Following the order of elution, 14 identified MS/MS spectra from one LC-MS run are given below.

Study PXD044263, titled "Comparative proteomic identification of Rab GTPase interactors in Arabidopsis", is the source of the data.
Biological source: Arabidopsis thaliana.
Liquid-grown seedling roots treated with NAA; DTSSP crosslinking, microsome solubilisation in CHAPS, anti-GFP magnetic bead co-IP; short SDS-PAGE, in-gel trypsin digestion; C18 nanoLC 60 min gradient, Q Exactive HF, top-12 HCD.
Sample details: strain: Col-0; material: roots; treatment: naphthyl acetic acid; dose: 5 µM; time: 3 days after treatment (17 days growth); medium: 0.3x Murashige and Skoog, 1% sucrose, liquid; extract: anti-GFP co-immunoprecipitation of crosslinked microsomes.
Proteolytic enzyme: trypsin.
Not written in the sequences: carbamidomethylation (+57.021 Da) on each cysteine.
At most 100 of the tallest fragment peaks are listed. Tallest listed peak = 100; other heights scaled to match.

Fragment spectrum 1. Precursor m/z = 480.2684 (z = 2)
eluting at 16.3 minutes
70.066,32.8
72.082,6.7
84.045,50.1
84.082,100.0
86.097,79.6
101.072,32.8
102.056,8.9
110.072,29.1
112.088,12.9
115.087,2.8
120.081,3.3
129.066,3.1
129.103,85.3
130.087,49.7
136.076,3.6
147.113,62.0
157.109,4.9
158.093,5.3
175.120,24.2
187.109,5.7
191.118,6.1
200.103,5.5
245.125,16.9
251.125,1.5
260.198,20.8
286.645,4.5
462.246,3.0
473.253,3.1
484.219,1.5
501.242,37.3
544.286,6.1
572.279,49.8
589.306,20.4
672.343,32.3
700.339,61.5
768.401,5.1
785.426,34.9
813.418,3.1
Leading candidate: RNTEAQLK
Match confidence: near certain
Alternative assignments: none
Modified residues: none | Monoisotopic mass: 958.5196 Da
Interpreted peaks:
147.113,y1
260.198,y2
501.242,b4
251.125,b4++
572.279,b5
286.645,b5++
700.339,b6
813.418,b7
129.103,y1-H2O
130.087,y1-NH3
484.219,b4-NH3
544.286,a5
672.343,a6
785.426,a7
200.103,int(AQ)
84.045,E-H2O immonium
84.082,K-NH3 immonium
86.097,L/I immonium
101.072,Q immonium
102.056,E immonium
112.088,R-NH3 immonium

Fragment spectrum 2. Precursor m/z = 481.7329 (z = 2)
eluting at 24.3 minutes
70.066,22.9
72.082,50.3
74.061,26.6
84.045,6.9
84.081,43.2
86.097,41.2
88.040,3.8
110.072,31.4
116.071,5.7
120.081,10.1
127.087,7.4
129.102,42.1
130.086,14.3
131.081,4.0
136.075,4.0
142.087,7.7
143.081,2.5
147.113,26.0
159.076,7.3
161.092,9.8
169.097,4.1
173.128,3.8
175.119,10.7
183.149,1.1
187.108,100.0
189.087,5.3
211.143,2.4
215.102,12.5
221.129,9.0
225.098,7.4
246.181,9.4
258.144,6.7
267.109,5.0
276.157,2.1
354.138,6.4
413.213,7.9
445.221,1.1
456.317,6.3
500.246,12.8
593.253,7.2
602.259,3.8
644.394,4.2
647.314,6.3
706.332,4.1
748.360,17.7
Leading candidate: DVTFSHEK
Match confidence: near certain
Alternative assignments: none
Modified residues: none | Monoisotopic mass: 961.4505 Da | Protein: At2g45510 (CYP704A2, O64631)
Interpreted peaks:
147.113,y1
276.157,y2
413.213,y3
500.246,y4
647.314,y5
748.360,y6
215.102,b2
129.102,y1-H2O
130.086,y1-NH3
258.144,y2-H2O
88.040,a1
187.108,a2
225.098,int(SH)
267.109,int(HE)
354.138,int(SHE)
72.082,V immonium
74.061,T immonium
84.045,E-H2O immonium
84.081,K-NH3 immonium
110.072,H immonium
120.081,F immonium

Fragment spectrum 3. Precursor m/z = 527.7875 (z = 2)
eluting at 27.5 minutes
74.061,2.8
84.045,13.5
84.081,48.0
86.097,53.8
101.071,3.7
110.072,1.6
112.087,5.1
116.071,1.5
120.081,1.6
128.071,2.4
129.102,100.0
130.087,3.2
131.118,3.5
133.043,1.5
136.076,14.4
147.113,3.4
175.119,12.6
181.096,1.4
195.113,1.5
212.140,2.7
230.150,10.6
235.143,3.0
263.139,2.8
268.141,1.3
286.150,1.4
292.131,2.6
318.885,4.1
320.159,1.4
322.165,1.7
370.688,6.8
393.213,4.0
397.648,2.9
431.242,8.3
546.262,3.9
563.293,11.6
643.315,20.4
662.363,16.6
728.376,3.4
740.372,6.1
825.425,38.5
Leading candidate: TKYVYQRP
Match confidence: very likely
Alternative assignments: none
Modified residues: none | Monoisotopic mass: 1053.5607 Da
Interpreted peaks:
116.071,y1
563.293,y4
662.363,y5
825.425,y6
230.150,b2
393.213,b3
546.262,y4-NH3
212.140,b2-H2O
74.061,a1
84.045,Q-NH3 immonium
84.081,K-NH3 immonium
101.071,Q immonium
112.087,R-NH3 immonium
136.076,Y immonium

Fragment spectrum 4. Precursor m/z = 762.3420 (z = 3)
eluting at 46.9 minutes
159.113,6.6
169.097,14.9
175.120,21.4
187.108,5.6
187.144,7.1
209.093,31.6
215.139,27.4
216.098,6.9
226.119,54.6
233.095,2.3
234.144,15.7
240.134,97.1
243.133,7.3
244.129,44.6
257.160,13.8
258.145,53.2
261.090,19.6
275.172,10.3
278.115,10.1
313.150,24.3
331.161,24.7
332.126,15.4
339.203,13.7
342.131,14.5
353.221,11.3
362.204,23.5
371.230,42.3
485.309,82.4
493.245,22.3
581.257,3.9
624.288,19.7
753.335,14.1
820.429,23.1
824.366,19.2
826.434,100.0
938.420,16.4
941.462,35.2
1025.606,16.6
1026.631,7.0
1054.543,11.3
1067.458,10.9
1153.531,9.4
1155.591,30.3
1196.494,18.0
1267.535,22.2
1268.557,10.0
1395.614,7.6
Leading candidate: DKSVMEAEKAEENAEMMSQK
Match confidence: near certain
Alternative assignments: none
Modified residues: none | Monoisotopic mass: 2284.0021 Da
Interpreted peaks:
275.172,y2
362.204,y3
493.245,y4
624.288,y5
753.335,y6
824.366,y7
938.420,y8
1067.458,y9
1196.494,y10
1267.535,y11
1395.614,y12
244.129,b2
331.161,b3
257.160,y2-H2O
258.145,y2-NH3
226.119,b2-H2O
313.150,b3-H2O
332.126,int(MEA)

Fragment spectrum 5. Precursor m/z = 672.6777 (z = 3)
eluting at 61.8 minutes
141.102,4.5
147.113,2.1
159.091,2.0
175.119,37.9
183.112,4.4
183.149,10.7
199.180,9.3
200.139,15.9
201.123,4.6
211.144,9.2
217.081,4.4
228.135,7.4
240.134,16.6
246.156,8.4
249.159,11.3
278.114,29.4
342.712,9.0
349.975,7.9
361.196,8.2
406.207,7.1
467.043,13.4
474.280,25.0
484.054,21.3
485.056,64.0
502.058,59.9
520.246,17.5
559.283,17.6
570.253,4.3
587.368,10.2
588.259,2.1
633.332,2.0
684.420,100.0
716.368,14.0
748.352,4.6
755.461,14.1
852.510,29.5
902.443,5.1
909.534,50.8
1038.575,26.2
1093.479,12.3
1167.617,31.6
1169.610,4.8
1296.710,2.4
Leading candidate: GGYIDSQKEEGPAPLLWR
Match confidence: near certain
Alternative assignments: none
Modified residues: none | Monoisotopic mass: 2015.0112 Da
Interpreted peaks:
175.119,y1
361.196,y2
474.280,y3
587.368,y4
684.420,y5
342.712,y5++
755.461,y6
852.510,y7
909.534,y8
1038.575,y9
1167.617,y10
278.114,b3
183.149,int(PL-CO)
211.144,int(PL)
159.091,W immonium

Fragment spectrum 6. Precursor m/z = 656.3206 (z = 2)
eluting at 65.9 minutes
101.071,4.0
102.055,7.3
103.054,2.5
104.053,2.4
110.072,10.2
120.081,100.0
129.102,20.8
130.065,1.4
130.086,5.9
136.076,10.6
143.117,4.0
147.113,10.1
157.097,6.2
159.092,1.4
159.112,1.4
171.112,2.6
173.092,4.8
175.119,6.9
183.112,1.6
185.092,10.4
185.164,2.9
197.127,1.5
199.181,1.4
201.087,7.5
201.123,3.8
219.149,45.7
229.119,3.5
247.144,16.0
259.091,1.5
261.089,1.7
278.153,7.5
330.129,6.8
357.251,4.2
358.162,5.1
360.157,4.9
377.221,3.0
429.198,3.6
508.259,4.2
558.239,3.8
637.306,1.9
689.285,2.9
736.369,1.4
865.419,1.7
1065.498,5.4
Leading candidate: FVAEEVEMVMK
Match confidence: near certain
Alternative assignments: none
Modified residues: none | Monoisotopic mass: 1310.6250 Da
Interpreted peaks:
147.113,y1
278.153,y2
377.221,y3
508.259,y4
637.306,y5
736.369,y6
865.419,y7
1065.498,y9
247.144,b2
129.102,y1-H2O
130.086,y1-NH3
219.149,a2
143.117,int(VA-CO)
171.112,int(VA)
173.092,int(AE-CO)
201.087,int(AE)
201.123,int(EV-CO)
229.119,int(EV)
259.091,int(EE)
261.089,int(EM)
330.129,int(AEE)
358.162,int(EEV)
360.157,int(VEM)
429.198,int(VAEE)
102.055,E immonium
104.053,M immonium
120.081,F immonium

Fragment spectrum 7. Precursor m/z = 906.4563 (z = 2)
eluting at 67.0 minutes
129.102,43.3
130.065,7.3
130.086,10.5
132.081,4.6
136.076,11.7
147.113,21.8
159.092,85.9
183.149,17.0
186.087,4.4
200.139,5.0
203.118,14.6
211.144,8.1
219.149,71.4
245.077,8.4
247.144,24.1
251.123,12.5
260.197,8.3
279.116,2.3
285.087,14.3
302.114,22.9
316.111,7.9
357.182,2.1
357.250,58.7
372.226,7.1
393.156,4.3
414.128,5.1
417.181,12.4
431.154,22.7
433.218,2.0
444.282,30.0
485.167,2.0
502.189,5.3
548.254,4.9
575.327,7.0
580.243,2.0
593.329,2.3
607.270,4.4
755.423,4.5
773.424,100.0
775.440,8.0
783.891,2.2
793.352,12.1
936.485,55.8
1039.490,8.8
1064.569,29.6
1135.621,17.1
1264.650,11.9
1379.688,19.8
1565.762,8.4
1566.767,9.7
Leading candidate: FVWDEAKYPTMSPLK
Match confidence: near certain
Alternative assignments: none
Modified residues: none | Monoisotopic mass: 1810.8964 Da | Protein: V-type proton ATPase subunit C (VHA-C, Q9SDS7)
Interpreted peaks:
147.113,y1
260.197,y2
357.250,y3
444.282,y4
575.327,y5
773.424,y7
936.485,y8
1135.621,y10
1264.650,y11
1379.688,y12
1565.762,y13
247.144,b2
548.254,b4
1039.490,b8
129.102,y1-H2O
130.086,y1-NH3
219.149,a2
183.149,int(PL-CO)
200.139,int(AK)
211.144,int(PL)
245.077,int(DE)
302.114,int(WD)
316.111,int(DEA)
417.181,int(PTMS)
431.154,int(WDE)
136.076,Y immonium
159.092,W immonium
1566.767,y13 isotope

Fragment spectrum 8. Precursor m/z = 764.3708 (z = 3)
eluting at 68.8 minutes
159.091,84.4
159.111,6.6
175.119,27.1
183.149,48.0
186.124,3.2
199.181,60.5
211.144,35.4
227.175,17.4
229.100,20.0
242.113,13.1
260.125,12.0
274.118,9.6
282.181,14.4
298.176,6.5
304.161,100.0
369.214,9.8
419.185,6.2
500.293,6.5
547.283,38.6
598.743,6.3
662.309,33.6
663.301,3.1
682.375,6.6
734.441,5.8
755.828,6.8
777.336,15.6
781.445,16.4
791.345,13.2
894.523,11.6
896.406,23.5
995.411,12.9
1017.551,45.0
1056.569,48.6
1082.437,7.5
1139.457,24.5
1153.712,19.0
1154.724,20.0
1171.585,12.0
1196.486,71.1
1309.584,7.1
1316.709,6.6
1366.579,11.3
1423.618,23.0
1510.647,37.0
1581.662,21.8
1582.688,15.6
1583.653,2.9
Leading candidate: LIWSPLASGGLGGSSMDDKDER
Match confidence: near certain
Alternative assignments: none
Modified residues: none | Monoisotopic mass: 2290.0900 Da
Interpreted peaks:
175.119,y1
304.161,y2
419.185,y3
547.283,y4
662.309,y5
777.336,y6
995.411,y8
1082.437,y9
1139.457,y10
1196.486,y11
598.743,y11++
1309.584,y12
1366.579,y13
1423.618,y14
1510.647,y15
755.828,y15++
1581.662,y16
791.345,y16++
896.406,y18++
227.175,b2
500.293,b4
781.445,b7
199.181,a2
183.149,int(PL-CO)
211.144,int(PL)
274.118,int(WS)
282.181,int(PLA)
298.176,int(SPL)
369.214,int(SPLA)
159.091,W immonium

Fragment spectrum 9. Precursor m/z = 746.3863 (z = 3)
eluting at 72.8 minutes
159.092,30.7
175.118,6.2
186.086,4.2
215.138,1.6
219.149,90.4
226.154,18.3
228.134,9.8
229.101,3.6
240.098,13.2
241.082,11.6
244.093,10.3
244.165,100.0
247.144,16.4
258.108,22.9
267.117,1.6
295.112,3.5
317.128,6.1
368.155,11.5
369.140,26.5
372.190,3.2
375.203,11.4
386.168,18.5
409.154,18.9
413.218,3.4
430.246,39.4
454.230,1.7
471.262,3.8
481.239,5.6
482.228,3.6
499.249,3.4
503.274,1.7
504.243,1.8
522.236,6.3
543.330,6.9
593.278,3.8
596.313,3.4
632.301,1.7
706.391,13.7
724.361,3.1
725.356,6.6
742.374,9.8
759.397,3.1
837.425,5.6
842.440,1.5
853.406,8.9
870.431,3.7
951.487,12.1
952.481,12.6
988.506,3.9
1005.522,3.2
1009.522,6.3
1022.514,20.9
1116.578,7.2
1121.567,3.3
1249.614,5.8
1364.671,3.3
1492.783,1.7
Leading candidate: FVQEQIKDQVANMYLWPK
Match confidence: near certain
Alternative assignments: none
Modified residues: none | Monoisotopic mass: 2236.1351 Da
Interpreted peaks:
244.165,y2
430.246,y3
543.330,y4
706.391,y5
837.425,y6
951.487,y7
1022.514,y8
1121.567,y9
1364.671,y11
1492.783,y12
247.144,b2
375.203,b3
504.243,b4
632.301,b5
988.506,b8
1116.578,b9
226.154,y2-H2O
413.218,y3-NH3
219.149,a2
186.086,int(AN)
228.134,int(VQ)
240.098,int(QE-H2O)
244.093,int(DQ)
258.108,int(QE)
267.117,int(MY-CO)
295.112,int(MY)
317.128,int(ANM)
368.155,int(QEQ-H2O)
372.190,int(KDQ)
386.168,int(QEQ)
409.154,int(NMY)
499.249,int(QEQI)
522.236,int(NMYL)
159.092,W immonium

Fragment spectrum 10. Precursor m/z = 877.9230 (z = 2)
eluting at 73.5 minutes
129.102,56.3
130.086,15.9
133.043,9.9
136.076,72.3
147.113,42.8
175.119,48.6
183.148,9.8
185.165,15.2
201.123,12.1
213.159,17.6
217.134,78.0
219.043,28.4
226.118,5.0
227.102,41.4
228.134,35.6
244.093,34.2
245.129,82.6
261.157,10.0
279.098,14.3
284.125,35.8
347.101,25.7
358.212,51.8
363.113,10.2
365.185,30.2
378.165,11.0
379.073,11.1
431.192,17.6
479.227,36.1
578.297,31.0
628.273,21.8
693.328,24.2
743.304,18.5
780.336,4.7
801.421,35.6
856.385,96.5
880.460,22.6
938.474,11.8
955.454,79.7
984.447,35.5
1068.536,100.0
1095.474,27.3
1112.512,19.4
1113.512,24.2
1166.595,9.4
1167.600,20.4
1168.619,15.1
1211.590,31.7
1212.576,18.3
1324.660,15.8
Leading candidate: DAPFLVQLQDCSYAK
Match confidence: near certain
Alternative assignments: none
Modified residues: only the fixed ones | Monoisotopic mass: 1753.8345 Da
Interpreted peaks:
147.113,y1
628.273,y5
743.304,y6
984.447,y8
1112.512,y9
1211.590,y10
1324.660,y11
284.125,b3
431.192,b4
129.102,y1-H2O
130.086,y1-NH3
201.123,y2-NH3
1095.474,y9-NH3
358.212,int(PFL)
133.043,C(cam) immonium
136.076,Y immonium
1113.512,y9 isotope

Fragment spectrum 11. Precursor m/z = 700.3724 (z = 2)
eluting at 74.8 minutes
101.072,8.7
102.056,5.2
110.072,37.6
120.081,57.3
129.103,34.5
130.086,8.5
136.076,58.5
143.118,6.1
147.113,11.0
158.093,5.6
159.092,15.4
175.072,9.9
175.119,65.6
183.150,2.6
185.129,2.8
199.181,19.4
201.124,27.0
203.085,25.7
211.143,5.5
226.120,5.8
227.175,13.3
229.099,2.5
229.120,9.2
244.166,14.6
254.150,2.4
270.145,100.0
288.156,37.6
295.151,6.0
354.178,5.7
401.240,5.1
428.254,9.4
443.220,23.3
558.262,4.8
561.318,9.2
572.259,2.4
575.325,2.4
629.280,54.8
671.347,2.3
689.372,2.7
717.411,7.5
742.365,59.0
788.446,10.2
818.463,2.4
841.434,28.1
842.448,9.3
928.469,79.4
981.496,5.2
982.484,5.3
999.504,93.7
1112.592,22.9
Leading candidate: SSLLASVLGEMHR
Match confidence: near certain
Alternative assignments: none
Modified residues: none | Monoisotopic mass: 1398.7289 Da
Interpreted peaks:
175.119,y1
443.220,y3
572.259,y4
629.280,y5
742.365,y6
841.434,y7
928.469,y8
999.504,y9
1112.592,y10
175.072,b2
288.156,b3
401.240,b4
158.093,y1-NH3
295.151,y2-NH3
981.496,y9-H2O
982.484,y9-NH3
270.145,b3-H2O
185.129,int(LA)
199.181,int(LL-CO)
201.124,int(SL)
227.175,int(LL)
102.056,E immonium
110.072,H immonium

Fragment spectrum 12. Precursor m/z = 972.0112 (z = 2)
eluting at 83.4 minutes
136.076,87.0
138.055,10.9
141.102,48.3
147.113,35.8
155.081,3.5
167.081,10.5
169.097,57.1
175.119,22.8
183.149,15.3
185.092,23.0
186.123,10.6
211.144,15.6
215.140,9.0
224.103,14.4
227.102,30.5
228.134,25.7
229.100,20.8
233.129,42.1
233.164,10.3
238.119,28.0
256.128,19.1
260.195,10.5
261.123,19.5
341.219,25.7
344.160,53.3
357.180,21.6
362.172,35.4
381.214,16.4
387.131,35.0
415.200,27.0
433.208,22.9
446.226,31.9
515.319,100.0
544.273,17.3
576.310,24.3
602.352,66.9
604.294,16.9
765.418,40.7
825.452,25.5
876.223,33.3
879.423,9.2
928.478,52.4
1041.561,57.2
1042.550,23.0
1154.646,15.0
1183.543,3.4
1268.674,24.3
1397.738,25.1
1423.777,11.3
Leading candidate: APYTLENILYYSPSAIK
Match confidence: near certain
Alternative assignments: none
Modified residues: none | Monoisotopic mass: 1942.0088 Da
Interpreted peaks:
147.113,y1
260.195,y2
515.319,y5
602.352,y6
765.418,y7
928.478,y8
1041.561,y9
1154.646,y10
1397.738,y12
169.097,b2
433.208,b4
415.200,b4-H2O
141.102,a2
167.081,int(SP-H2O)
185.092,int(SP)
215.140,int(TL)
228.134,int(NI)
233.129,int(PY-CO)
238.119,int(PSA-H2O)
256.128,int(PSA)
261.123,int(PY)
341.219,int(NIL)
344.160,int(PYT-H2O)
357.180,int(LEN)
362.172,int(PYT)
604.294,int(PYTLE)
136.076,Y immonium

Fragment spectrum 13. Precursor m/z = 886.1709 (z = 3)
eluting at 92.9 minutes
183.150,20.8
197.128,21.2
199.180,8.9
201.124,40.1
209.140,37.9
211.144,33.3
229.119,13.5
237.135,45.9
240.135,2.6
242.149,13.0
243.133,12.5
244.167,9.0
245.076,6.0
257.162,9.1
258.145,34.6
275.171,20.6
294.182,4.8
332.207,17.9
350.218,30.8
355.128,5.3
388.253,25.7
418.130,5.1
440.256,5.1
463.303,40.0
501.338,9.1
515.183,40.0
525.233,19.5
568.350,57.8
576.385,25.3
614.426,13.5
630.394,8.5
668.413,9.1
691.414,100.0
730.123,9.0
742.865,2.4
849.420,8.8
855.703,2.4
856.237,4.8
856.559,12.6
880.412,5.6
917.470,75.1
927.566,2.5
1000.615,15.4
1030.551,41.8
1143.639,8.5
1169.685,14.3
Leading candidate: HVLLLDPVLGTGNSANQAIELLIQK
Match confidence: near certain
Alternative assignments: none
Modified residues: none | Monoisotopic mass: 2655.4960 Da | Protein: Uridine/cytidine kinase UKL1, chloroplastic (UKL2, Q9LK34)
Interpreted peaks:
275.171,y2
388.253,y3
501.338,y4
614.426,y5
856.559,y7
1169.685,y10
237.135,b2
350.218,b3
463.303,b4
576.385,b5
691.414,b6
1000.615,b9
257.162,y2-H2O
258.145,y2-NH3
332.207,b3-H2O
209.140,a2
197.128,int(PV)
201.124,int(LD-CO)
229.119,int(LD)
242.149,int(IQ)
243.133,int(IE)

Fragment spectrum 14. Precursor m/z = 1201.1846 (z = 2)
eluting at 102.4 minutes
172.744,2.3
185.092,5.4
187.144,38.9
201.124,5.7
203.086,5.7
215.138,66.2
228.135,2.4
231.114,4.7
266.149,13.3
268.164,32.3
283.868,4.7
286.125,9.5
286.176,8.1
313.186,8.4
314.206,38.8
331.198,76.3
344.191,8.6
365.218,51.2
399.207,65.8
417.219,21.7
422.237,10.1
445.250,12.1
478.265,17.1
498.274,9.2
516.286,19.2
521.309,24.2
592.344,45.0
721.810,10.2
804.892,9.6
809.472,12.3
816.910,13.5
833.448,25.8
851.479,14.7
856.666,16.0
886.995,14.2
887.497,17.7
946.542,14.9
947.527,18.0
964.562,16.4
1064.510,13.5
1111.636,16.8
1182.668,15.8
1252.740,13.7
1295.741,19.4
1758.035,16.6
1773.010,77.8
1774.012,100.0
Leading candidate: TLVMALPPAVGVASATIFALFPSK
Match confidence: very likely
Alternative assignments: none
Modified residues: none | Monoisotopic mass: 2400.3491 Da | Protein: Protein DMP1 (DMP1, Q9LVF4)
Interpreted peaks:
331.198,y3
478.265,y4
1773.010,y18
886.995,y18++
215.138,b2
314.206,b3
445.250,b4
516.286,b5
313.186,y3-H2O
498.274,b5-H2O
187.144,a2
228.135,int(AVG)
266.149,int(PPA)
268.164,int(PAV)
286.176,int(ATI)
365.218,int(PPAV)
422.237,int(PPAVG)
521.309,int(PPAVGV)
887.497,y18++ isotope
1774.012,y18 isotope